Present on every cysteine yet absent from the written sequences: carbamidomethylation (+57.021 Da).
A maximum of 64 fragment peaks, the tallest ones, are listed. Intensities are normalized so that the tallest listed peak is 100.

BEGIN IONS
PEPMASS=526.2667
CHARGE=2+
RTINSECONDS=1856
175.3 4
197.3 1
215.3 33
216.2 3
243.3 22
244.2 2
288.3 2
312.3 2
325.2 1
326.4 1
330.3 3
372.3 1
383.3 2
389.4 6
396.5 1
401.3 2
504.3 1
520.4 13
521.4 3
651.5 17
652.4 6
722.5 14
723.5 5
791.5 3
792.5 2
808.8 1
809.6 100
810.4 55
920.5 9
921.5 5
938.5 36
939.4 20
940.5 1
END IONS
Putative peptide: IESAMMTIR
Confidence in the match: confident, 99%
Modifications: none | Elemental formula: C43H78N12O14S2 | Matched intensity: 94% | Bonds covered: 8 of 8 | Order not fixed by the main ion series: none
Explained peaks: 175.3 [y1], 288.3 [y2], 389.4 [y3], 520.4 [y4], 651.5 [y5], 722.5 [y6], 809.6 [y7], 938.5 [y8], 243.3 [b2], 330.3 [b3], 401.3 [b4], 372.3 [y3-NH3], 791.5 [y7-H2O], 920.5 [y8-H2O], 312.3 [b3-H2O], 383.3 [b4-H2O], 215.3 [a2], 521.4 [y4 iso1], 652.4 [y5 iso1], 723.5 [y6 iso1], 810.4 [y7 iso1], 939.4 [y8 iso1]

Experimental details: Recorded for this sample: organism: enrichment culture (Acetobacterium wieringae and Comamonas sp.); material: cells; medium: H2/bicarbonate minimal medium; treatment: isoprene; time: 10 days. Digested with trypsin. MS/MS on Orbitrap Fusion Lumos, fragmentation by HCD. Fragment masses are of low resolution, good to about 0.5 m/z.